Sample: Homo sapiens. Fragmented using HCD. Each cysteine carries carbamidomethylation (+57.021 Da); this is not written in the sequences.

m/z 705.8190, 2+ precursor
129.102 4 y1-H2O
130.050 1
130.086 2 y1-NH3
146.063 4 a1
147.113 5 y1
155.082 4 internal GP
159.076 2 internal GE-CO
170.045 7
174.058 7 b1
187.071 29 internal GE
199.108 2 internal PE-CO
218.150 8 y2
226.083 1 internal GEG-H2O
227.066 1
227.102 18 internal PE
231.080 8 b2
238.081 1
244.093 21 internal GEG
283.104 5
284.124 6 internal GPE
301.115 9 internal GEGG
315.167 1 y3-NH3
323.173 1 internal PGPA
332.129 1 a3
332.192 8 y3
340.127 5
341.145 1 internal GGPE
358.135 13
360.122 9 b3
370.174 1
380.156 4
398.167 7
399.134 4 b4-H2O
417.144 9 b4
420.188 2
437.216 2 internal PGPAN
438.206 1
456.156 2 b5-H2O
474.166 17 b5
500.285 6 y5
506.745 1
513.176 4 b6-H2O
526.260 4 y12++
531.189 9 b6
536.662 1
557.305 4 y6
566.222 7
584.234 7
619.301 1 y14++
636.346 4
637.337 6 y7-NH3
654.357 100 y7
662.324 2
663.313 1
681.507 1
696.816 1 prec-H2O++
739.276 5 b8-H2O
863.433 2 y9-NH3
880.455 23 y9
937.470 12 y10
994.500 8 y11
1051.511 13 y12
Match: [Acetyl]-MGEGGGPEPGPANAK (0.99)
PTMs: acetylation on the N-terminus; Elemental formula: C58H91N17O22S; Calculated monoisotopic mass: 1409.6245 Da; Mass error: -0.8 ppm; Explained intensity: 84%; Backbone bonds with an ion: 12 of 14; Source protein: Amyloid beta precursor protein binding family B member 1 (APBB1, O00213); Organism: Homo sapiens; Precursor neutral mass: 1409.623 Da; Residues whose order the peaks leave open: P7-E8, P11-A12